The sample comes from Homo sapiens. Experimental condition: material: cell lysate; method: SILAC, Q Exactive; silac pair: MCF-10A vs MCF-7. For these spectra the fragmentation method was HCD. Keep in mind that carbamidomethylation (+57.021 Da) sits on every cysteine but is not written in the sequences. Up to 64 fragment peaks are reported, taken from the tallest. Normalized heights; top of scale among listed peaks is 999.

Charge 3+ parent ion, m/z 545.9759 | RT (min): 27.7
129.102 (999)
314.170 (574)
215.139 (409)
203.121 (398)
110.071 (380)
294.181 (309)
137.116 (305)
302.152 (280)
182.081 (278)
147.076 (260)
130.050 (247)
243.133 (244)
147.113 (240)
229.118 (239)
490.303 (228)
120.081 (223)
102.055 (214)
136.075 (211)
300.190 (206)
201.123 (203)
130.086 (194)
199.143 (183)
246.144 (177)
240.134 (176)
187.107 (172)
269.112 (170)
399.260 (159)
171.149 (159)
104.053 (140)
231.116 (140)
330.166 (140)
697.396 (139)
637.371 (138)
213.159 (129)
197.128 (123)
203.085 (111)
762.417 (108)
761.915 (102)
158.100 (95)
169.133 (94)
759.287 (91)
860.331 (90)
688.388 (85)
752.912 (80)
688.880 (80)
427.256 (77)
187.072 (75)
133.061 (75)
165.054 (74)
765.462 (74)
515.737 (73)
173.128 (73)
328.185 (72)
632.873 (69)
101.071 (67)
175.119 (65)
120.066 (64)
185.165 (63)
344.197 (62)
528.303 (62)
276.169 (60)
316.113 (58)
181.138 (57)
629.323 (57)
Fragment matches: y1 +K 147.113, y2 +F 294.181, y3(2+) +V 197.128, y4 +P 490.303, y5 +F 637.371, y6 +K 765.462, y10(2+) 632.873, y11(2+) +E 697.396, y12(2+) +E 761.915, b2 +LE 243.133, y1-18 129.102, y1-17 130.086, y2-18 276.169, y11-18(2+) 688.388, y11-17(2+) 688.880, y12-18(2+) 752.912, a2 215.139, int FPV 344.197, immonium E 102.055, immonium F 120.081, y12(2+) iso1 762.417
Putative peptide: LEEKENKKFPVFK, probability 0.99
Modifications: none; Chemical formula: C77H122N18O21; Theoretical neutral mass: 1634.9032 Da; Precursor mass error: +1.6 ppm; Matched intensity: 38%; Cleavages seen: 9 of 12; From protein: Cystatin-B (CSTB, P04080); Location: 27-39; Precursor neutral mass: 1634.906 Da; Order taken from the database: K4-K7